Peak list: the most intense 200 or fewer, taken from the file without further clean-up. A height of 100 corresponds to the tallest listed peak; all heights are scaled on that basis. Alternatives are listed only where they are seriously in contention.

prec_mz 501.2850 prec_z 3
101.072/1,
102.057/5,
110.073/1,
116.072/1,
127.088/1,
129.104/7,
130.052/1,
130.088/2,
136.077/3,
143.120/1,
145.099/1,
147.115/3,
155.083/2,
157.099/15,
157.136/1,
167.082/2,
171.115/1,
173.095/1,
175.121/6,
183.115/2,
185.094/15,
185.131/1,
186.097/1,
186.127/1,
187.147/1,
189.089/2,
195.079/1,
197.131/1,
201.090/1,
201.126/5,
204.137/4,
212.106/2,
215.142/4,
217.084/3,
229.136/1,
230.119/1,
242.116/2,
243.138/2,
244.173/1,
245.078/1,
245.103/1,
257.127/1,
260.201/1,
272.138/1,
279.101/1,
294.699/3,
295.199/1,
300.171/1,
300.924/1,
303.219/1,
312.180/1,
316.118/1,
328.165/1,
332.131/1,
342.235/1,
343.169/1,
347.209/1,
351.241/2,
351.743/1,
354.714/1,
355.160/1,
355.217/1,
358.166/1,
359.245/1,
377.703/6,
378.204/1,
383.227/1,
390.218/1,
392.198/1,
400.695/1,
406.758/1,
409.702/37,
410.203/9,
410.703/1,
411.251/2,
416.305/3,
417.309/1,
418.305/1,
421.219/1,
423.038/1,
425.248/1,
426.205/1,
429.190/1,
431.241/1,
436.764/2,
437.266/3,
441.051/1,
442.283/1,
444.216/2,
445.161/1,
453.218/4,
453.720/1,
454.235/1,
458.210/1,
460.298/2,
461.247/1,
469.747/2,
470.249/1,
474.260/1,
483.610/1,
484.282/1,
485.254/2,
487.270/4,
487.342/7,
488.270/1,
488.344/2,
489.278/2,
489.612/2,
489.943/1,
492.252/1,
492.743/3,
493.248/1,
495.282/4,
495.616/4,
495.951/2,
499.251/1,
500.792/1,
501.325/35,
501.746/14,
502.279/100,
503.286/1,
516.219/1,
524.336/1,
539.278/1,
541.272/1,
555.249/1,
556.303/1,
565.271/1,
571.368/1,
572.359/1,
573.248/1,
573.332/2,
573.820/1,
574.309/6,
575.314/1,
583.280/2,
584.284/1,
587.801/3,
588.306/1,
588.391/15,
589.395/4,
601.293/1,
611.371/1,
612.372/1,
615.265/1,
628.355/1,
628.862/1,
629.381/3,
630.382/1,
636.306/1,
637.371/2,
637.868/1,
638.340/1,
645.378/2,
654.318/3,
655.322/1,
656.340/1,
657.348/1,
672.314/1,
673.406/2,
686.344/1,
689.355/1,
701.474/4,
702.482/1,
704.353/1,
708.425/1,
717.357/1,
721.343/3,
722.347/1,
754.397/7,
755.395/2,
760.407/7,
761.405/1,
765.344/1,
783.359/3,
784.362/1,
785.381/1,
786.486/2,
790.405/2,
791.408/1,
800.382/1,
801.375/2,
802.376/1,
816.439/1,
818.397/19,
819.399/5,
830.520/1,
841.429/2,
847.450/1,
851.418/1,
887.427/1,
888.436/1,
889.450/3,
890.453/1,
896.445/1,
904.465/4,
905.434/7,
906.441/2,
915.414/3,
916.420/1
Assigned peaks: y5 588.39, y4 487.34, y1-H2O 129.10, a2 201.13, a1 102.06, y5 13C 589.40, y6 701.47, parent-H2O^3+ 495.28, parent-H2O^3+ 13C 495.62, b7-H2O 783.36, y3 416.31, y1 147.12, y5^2+ 294.70, b6-H2O 654.32, b7 801.38, y11^2+ 637.37, b5-H2O 583.28, y1-NH3 130.09, y4 13C 488.34, y6^2+ 351.24, int. KDEA 444.22, parent-H2O^3+ 13C2 495.95, y11^2+ 13C 637.87, b4-H2O 454.24, b7-H2O 13C 784.36, y6 13C 702.48, y5^2+ 13C 295.20, b6-H2O 13C 655.32, y4^2+ 244.17, int. DEA 316.12, y3 13C 417.31, y2 303.22, y7 830.52, y11-H2O^2+ 628.36, y6-H2O^2+ 342.24, b7 13C 802.38, y6^2+ 13C 351.74, b5-H2O 13C 584.28, y5-NH3 571.37, y11^3+ 425.25, b5 601.29, b8-H2O 896.45, y11-H2O^2+ 13C 628.86, y7-H2O^2+ 406.76, int. DEAE 445.16, y8-H2O^2+ 442.28, b9-H2O^2+ 499.25
Putative IDs: {"EVKDEAELTALRK": "secure, 99%"}
Share of listed intensity explained: 19% | Bonds covered: 9 of 12 | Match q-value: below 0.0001 | Precursor neutral mass: 1500.833 Da

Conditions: Sample details: material: bacterial cells; medium: meat simulation medium; time: exponential growth phase. The proteins underwent trypsin digestion. Acquisition: HCD on Q Exactive HF-X.